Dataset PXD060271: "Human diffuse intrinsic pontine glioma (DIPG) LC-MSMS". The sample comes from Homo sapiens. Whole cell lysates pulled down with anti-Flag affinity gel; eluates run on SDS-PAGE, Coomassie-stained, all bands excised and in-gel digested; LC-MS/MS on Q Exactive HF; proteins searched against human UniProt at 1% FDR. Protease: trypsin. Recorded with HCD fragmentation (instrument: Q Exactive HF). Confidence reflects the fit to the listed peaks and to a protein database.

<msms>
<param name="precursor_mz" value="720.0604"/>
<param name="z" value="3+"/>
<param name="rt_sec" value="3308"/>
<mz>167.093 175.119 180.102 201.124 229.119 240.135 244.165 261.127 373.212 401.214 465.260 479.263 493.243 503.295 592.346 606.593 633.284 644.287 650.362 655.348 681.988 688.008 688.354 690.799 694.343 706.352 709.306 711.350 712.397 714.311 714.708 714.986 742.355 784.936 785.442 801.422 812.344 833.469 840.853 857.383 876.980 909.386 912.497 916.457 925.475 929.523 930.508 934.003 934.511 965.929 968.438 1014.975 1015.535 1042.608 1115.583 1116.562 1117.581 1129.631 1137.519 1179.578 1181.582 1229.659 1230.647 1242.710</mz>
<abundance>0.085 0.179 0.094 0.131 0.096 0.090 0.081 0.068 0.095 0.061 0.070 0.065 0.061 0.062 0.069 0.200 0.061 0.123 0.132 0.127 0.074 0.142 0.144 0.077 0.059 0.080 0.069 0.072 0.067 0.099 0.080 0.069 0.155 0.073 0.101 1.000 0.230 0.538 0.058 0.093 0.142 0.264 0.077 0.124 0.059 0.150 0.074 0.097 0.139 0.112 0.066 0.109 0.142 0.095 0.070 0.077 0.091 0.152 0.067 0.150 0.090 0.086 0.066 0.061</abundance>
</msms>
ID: KYNSPPTQLSLKPNSQSLR, confident
Mods: none; Molecular formula: C94H156N28O30; Intensity explained: 47%; Backbone bonds with an ion: 12 of 18; From protein: DENN domain-containing protein 2B (DENND2B, P78524); Residues the ladder does not order: P5-Q8, P13-N14, Q16-L18
Assigned peaks: [(801.422, "y7"), (833.469, "y15²⁺"), (175.119, "y1"), (1129.631, "y10"), (929.523, "y8"), (1015.535, "y18²⁺"), (876.980, "y16²⁺"), (934.511, "y17²⁺ 13C"), (201.124, "LS internal"), (916.457, "b8"), (785.442, "b14²⁺ 13C"), (934.003, "y17²⁺"), (1042.608, "y9"), (1229.659, "b11"), (912.497, "y8-NH3"), (1116.562, "b10"), (784.936, "b14²⁺"), (465.260, "y8²⁺"), (503.295, "y4"), (1242.710, "y11"), (401.214, "y7²⁺"), (493.243, "b4"), (925.475, "y17-NH3²⁺")]